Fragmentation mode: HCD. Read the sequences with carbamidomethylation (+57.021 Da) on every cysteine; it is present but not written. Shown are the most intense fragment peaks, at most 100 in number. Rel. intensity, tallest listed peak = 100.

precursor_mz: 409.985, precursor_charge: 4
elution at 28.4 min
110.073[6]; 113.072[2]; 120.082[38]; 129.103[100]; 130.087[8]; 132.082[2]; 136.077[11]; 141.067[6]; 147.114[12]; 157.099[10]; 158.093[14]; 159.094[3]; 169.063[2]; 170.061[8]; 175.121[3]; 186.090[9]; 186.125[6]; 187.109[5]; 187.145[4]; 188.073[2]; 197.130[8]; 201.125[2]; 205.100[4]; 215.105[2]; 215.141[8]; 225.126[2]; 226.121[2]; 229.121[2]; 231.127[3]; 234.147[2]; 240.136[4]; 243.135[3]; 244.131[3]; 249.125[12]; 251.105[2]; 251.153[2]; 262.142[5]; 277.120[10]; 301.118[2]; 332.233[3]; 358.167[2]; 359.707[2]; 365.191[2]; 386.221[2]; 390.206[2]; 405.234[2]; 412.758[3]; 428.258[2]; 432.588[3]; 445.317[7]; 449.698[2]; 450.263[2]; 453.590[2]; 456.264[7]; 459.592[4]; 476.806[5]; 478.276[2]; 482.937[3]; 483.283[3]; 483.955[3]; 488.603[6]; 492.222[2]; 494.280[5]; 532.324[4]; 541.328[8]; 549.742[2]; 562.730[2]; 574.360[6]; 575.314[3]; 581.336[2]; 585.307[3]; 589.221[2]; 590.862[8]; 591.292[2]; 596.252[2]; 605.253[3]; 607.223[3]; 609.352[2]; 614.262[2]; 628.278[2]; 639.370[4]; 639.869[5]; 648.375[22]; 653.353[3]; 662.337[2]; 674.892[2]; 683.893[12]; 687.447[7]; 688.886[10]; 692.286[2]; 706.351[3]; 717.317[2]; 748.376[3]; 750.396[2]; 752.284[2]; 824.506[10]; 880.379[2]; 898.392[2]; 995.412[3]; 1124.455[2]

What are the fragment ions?
129.103: a2
648.375: y11 2+
158.093: internal-NA-CO
147.114: y1
683.893: y12 2+
157.099: b2
824.506: y7
186.090: internal-NA
215.141: internal-LE-CO
590.862: y10 2+
130.087: y1-NH3
541.328: y9 2+
687.447: y6
456.264: y12 3+
445.317: y4
574.360: y5
110.073: immonium H
186.125: internal-GK
639.869: y11-NH3 2+
187.109: internal-DV-CO
476.806: y8 2+
494.280: y13 3+
532.324: y9-H2O 2+
639.370: y11-H2O 2+
243.135: internal-LE
332.233: y3
412.758: y7 2+
432.588: y11 3+
653.353: b12 2+
674.892: y12-H2O 2+
301.118: internal-NAD
225.126: internal-LE-H2O
428.258: internal-ELGK
251.153: internal-HL
201.125: internal-VE-CO
215.105: internal-DV
229.121: internal-VE

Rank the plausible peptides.
GVNADVEKHLELGKK (99%)

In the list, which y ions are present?
y1, y3, y4, y5, y6, y7, y8, y9, y10, y11, y12 and y13.

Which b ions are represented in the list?
b2 and b12.